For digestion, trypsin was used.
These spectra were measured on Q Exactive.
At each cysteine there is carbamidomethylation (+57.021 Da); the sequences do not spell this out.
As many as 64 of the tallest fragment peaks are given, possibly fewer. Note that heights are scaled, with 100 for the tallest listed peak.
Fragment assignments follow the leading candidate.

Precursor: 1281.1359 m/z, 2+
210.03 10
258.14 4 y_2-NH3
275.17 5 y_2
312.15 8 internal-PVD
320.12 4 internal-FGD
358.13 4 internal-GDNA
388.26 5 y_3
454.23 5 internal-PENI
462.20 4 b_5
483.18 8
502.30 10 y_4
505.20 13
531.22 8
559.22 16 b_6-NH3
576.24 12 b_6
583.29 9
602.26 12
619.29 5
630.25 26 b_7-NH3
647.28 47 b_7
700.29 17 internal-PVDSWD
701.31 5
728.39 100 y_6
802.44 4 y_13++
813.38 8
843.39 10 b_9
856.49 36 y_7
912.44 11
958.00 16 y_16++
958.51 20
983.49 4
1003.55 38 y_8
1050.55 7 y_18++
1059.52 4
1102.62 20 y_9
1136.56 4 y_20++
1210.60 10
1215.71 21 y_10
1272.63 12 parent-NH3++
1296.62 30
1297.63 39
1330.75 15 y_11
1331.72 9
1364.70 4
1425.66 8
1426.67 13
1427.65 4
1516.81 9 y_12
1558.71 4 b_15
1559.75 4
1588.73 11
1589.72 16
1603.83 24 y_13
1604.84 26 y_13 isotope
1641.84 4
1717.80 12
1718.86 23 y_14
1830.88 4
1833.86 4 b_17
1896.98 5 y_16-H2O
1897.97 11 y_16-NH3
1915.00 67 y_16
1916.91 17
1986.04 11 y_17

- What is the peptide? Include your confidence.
  AAFGDNAPVDSWDLVFKPENIQK (almost certain)